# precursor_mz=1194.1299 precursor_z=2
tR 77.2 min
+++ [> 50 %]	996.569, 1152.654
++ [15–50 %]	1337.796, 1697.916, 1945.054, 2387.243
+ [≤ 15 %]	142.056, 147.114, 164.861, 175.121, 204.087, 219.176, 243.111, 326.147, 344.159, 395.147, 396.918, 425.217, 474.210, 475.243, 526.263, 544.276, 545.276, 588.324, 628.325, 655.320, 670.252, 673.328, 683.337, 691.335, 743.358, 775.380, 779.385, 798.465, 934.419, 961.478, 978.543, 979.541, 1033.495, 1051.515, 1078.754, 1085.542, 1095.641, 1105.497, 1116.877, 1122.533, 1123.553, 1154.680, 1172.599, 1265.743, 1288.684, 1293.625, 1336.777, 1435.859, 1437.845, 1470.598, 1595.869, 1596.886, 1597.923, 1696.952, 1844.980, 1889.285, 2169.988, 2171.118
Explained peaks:
mz,ion
175.121,y1
243.111,b2
326.147,b3-H2O
344.159,b3
425.217,b4-H2O
475.243,y3
526.263,b5-H2O
544.276,b5
588.324,y4
673.328,b6-H2O
691.335,b6
775.380,b7-NH3
798.465,y6
934.419,b8-H2O
978.543,y8-H2O
979.541,y8-NH3
996.569,y8
1033.495,b9-H2O
1051.515,b9
1095.641,y9
1105.497,b10-NH3
1122.533,b10
1152.654,y10
1265.743,y11
1336.777,y12
1435.859,y13
1595.869,y14
1696.952,y15
1945.054,y17
Putative peptide: [Carbamidomethyl]-GQTVTFTC[Carbamidomethyl]VAIGVPTPIINWR, favoured

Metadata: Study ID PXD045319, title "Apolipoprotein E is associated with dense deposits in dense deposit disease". Sample organism: Homo sapiens. Recorded for this sample: material: laser-microdissected glomeruli (FFPE kidney biopsy); clinical group: C3 glomerulonephritis. Cleavage enzyme: trypsin.